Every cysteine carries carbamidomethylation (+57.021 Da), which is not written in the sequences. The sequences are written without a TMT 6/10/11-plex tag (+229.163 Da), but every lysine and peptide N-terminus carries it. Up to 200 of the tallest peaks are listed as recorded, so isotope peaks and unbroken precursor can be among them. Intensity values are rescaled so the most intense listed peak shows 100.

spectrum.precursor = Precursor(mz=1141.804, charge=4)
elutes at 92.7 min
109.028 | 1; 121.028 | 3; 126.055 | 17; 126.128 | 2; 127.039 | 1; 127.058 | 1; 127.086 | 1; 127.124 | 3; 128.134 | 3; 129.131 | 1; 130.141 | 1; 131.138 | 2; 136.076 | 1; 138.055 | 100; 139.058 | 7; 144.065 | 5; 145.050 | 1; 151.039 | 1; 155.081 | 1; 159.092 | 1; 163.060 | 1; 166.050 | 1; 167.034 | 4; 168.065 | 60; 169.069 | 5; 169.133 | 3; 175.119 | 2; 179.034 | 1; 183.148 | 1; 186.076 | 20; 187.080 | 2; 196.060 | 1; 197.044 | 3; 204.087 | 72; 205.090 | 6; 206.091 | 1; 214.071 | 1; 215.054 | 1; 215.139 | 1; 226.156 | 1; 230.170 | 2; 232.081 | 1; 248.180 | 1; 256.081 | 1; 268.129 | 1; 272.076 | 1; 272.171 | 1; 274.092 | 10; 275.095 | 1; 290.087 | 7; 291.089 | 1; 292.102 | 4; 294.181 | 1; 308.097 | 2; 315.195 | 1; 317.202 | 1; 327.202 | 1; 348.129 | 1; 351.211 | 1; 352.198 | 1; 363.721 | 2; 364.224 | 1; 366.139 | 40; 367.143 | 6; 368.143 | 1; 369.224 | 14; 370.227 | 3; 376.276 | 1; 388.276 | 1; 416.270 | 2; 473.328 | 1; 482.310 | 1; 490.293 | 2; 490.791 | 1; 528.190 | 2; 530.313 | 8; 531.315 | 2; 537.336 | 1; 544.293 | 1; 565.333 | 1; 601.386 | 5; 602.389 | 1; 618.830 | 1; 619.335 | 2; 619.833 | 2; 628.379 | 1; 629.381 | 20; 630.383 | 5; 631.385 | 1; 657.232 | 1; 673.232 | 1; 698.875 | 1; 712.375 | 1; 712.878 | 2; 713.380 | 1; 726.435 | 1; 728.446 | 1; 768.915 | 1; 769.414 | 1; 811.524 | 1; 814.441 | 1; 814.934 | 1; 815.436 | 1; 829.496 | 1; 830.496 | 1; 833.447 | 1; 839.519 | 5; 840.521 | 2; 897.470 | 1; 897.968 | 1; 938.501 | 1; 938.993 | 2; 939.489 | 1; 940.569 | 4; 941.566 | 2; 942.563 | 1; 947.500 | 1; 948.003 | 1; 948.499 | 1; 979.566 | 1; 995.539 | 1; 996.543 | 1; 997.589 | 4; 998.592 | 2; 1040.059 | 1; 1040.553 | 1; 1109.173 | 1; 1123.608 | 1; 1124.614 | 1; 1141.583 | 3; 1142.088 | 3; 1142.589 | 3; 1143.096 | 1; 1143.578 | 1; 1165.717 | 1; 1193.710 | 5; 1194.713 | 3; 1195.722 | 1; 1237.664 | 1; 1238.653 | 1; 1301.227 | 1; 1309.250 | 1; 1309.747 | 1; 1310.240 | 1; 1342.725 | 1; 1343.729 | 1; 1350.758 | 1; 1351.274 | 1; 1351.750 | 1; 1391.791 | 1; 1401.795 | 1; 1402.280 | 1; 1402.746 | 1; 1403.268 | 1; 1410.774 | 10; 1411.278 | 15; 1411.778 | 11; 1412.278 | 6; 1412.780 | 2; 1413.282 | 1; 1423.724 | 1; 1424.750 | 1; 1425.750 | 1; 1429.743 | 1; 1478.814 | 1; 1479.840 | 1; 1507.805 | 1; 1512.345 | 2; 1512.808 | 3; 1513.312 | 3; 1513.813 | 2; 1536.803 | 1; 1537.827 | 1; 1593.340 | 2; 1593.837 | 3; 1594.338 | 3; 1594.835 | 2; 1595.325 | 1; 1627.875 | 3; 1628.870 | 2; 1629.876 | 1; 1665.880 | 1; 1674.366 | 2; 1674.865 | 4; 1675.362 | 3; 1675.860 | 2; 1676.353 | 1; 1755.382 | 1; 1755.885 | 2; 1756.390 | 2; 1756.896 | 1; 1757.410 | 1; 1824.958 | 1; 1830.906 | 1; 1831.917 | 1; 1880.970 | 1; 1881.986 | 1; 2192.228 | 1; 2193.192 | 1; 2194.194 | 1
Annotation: no ion series assigned
Matches: unknown
Observed mass: 4563.187 Da

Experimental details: The analysed material came from Canis lupus. Recorded for this sample: material: serum. Proteins were subjected to digestion with trypsin. Instrument of acquisition: Q Exactive.